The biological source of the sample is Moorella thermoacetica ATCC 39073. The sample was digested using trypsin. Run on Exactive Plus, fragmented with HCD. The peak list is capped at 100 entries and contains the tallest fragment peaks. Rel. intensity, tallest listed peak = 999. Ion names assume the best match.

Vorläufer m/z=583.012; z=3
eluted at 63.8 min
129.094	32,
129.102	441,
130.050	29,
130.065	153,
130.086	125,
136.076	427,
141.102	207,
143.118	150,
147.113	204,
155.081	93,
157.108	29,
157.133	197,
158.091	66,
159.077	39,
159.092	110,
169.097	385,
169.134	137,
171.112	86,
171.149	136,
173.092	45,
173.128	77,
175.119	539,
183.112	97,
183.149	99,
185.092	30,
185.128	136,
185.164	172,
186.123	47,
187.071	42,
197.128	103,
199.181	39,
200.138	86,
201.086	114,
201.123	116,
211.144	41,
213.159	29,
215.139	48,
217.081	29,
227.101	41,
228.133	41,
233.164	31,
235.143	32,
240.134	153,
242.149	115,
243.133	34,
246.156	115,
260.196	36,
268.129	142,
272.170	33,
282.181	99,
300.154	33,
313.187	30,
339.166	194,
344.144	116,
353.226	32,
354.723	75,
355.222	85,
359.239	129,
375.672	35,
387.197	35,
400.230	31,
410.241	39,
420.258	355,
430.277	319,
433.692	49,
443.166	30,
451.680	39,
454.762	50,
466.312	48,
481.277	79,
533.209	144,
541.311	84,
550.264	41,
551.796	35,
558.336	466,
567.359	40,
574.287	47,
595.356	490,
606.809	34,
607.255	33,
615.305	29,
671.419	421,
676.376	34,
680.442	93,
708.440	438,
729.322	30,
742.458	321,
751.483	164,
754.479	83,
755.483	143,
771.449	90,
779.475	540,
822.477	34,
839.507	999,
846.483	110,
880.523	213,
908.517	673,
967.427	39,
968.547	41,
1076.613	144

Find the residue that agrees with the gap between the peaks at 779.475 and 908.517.
It works out to 129.042, which fits glutamate (E) (residue mass 129.043).

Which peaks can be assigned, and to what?
y1 +R at 175.119; y2 +A at 246.156; y3 +I at 359.239; y4 +A at 430.277; y5 +Q at 558.336; y6 +L at 671.419; y7 +A at 742.458; y8 +P at 839.507; y8++ at 420.258; y9 +E at 968.547; b3 +RPV at 353.226; b4 +L at 466.312; b5 +E at 595.356; b6 +L at 708.440; b6++ at 354.723; b7 +A at 779.475; b8 +E at 908.517; b8++ at 454.762; b10 +PA at 1076.613; y1-H2O at 157.108; y1-NH3 at 158.091; y5-NH3 at 541.311; y8-NH3 at 822.477; a5 at 567.359; a6 at 680.442; a7 at 751.483; a8 at 880.523; internal PA-CO at 141.102; internal LA-CO at 157.133; internal PA at 169.097; internal PV-CO at 169.134; internal AE-CO at 173.092; internal LA at 185.128; internal VL-CO at 185.164; internal PV at 197.128; internal AE at 201.086; internal VL at 213.159; internal LE-CO at 215.139; internal EP at 227.101; internal LQ at 242.149; internal LE at 243.133; internal PAL at 282.181; internal ALQ at 313.187; internal PALQ at 410.241; internal PALQA at 481.277

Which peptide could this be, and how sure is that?
RPVLELAEPALQAIAR
Conf.: almost certain

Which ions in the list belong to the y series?
y1, y2, y3, y4, y5, y6, y7, y8 and y9.

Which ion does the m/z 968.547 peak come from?
Ion y9 is the peak at m/z 968.547: the last 9 residues (EPALQAIAR), charge 1+.

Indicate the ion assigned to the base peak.
The peak at m/z 839.507 is assigned to y8, which represents the last 8 residues (PALQAIAR), charge 1+.

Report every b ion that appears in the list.
b3, b4, b5, b6, b7, b8 and b10.